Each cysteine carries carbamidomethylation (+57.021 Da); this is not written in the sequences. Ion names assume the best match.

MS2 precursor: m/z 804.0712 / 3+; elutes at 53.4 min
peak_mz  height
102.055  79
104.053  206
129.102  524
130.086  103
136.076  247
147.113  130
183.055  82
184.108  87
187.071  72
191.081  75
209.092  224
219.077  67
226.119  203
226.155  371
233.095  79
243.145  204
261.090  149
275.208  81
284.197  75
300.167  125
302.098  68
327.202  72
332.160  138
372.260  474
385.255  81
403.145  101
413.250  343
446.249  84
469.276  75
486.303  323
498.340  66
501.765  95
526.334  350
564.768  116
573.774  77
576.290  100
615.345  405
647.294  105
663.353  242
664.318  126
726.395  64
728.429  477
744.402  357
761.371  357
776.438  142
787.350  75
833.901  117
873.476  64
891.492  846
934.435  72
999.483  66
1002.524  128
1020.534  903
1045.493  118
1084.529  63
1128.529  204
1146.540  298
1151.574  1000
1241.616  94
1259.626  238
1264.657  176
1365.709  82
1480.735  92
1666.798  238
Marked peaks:
- 147.113: y1
- 275.208: y2
- 372.260: y3
- 486.303: y4
- 615.345: y5
- 728.429: y6
- 891.492: y7
- 446.249: y7^2
- 1020.534: y8
- 1151.574: y9
- 576.290: y9^2
- 1264.657: y10
- 1365.709: y11
- 1480.735: y12
- 1666.798: y14
- 833.901: y14^2
- 999.483: y16^2
- 1084.529: y18^2
- 243.145: b2
- 300.167: b3
- 413.250: b4
- 526.334: b5
- 744.402: b6
- 1045.493: b9
- 1146.540: b10
- 573.774: b10^2
- 1259.626: b11
- 129.102: y1-18
- 130.086: y1-17
- 469.276: y4-17
- 873.476: y7-18
- 1002.524: y8-18
- 501.765: y8-18^2
- 226.119: b2-17
- 726.395: b6-18
- 1128.529: b10-18
- 564.768: b10-18^2
- 1241.616: b11-18
- 385.255: a4
- 498.340: a5
- 187.071: internal-GE
- 226.155: internal-PK
- 233.095: internal-ME-28
- 261.090: internal-ME
- 284.197: internal-GII
- 302.098: internal-GED
- 332.160: internal-IW[Dioxidation]
- 403.145: internal-GEDT
- 102.055: E immonium
- 104.053: M immonium
- 136.076: Y immonium
Peptide: NKGIIW[Dioxidation]GEDTLMEYLENPKK (probable, 90%)
Modifications: dioxidation on W6; Mass error: +1.3 ppm; Cleavages seen: 17 of 19; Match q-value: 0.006; Protein: Cytochrome c (CYCS, P99999); Position in protein: 55-74; Taxon: Homo sapiens; Precursor neutral mass: 2409.192 Da

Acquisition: Sampled organism(s): Homo sapiens. The sample: material: right atrium biopsy; clinical group: mitral valve regurgitation; fraction: 10. The protease used was trypsin. Instrument: Q Exactive (fragmentation by HCD).